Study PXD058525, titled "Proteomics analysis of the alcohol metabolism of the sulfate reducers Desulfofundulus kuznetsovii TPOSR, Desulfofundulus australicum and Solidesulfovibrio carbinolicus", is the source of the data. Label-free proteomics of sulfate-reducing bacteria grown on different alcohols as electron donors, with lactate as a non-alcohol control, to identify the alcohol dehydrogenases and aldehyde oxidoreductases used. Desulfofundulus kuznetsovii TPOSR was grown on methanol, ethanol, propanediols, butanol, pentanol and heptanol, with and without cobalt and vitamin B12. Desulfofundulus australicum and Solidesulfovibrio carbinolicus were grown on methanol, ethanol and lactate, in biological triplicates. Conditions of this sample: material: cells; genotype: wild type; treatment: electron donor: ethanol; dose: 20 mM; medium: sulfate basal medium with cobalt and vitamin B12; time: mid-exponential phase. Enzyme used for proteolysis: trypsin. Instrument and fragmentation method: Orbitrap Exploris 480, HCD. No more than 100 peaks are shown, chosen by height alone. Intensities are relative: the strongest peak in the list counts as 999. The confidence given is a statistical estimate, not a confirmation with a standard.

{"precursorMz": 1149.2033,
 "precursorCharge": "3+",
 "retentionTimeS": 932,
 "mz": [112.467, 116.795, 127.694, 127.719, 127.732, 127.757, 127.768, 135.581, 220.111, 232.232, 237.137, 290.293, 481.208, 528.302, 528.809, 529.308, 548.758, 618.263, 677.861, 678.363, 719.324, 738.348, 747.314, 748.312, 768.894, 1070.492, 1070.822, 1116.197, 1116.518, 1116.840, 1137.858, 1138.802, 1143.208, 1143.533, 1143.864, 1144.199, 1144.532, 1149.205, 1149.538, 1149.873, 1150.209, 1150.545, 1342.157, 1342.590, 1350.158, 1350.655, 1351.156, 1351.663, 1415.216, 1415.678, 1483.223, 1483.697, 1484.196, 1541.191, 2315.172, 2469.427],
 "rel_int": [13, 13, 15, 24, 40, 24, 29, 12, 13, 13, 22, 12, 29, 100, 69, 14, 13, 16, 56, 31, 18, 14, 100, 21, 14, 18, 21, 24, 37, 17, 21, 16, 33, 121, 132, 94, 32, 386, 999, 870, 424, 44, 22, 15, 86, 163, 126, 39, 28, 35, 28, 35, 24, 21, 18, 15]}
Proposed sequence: VHEDHEPTNNTNNGQQFEPSDQRSPAEVIR
P(correct): 0.60
Runners-up: something unlisted [0.40]
Fragment ions:
- 528.302: y(9) 2+
- 677.861: y(12) 2+
- 1350.158: y(24) 2+
- 1483.223: y(26) 2+
- 1070.492: y(28) 3+
- 237.137: b(2)
- 481.208: b(4)
- 618.263: b(5)
- 747.314: b(6)
- 1143.208: precursor-H2O 3+
- 1143.533: precursor-NH3 3+
- 1149.205: precursor 3+
- 678.363: y(12) 2+ iso1
- 748.312: b(6) iso1
- 1070.822: y(28) 3+ iso1
- 1143.864: precursor-NH3 3+ iso1
- 1144.199: precursor-NH3 3+ iso2
- 1144.532: precursor-NH3 3+ iso3
- 1149.538: precursor 3+ iso1
- 1149.873: precursor 3+ iso2
- 1150.209: precursor 3+ iso3
- 1350.655: y(24) 2+ iso1
- 1351.156: y(24) 2+ iso2
- 1351.663: y(24) 2+ iso3